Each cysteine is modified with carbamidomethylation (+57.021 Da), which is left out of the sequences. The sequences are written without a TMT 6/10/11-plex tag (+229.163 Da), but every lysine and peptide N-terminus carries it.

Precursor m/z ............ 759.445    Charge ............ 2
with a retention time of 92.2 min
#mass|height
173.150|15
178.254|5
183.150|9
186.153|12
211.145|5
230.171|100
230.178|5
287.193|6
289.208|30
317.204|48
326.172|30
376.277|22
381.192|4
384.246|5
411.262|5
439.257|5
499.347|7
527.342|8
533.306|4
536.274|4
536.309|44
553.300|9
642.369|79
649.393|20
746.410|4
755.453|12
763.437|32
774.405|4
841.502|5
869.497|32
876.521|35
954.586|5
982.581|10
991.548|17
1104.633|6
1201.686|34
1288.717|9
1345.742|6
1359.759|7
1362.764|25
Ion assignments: 376.277 y1 | 536.309 y2 | 649.393 y3 | 763.437 y4 | 876.521 y5 | 991.548 y6 | 1104.633 y7 | 1201.686 y8 | 317.204 b1 | 527.342 b3 | 642.369 b4 | 755.453 b5 | 869.497 b6 | 982.581 b7 | 746.410 y4-NH3 | 289.208 a1 | 499.347 a3 | 841.502 a6 | 954.586 a7 | 183.150 internal-PL-CO | 211.145 internal-PL | 326.172 internal-PLD | 439.257 internal-PLDI | 553.300 internal-PLDIN | 230.171 tag ion
Likeliest peptide: SPLDINICK 99%
Theoretical neutral mass: 1516.8689 Da
Share of listed intensity explained: 84%
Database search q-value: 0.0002
From protein: CO dehydrogenase/acetyl-CoA synthase delta subunit, TIM barrel (Dhaf_2793, B8FX98)
Location: 187-195
Observed mass: 1516.875 Da
Order not fixed by the main ion series: none

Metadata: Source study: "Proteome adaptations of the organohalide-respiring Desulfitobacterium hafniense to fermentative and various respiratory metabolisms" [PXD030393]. Sampled organism(s): Desulfitobacterium hafniense DCB-2. The sample: strain: DCB-2; material: cells; extract: OFF-Gel peptide fraction; fraction: 02. Peptides were produced with trypsin as the protease. Instrument used: Orbitrap Fusion Lumos. Fragmentation used: HCD.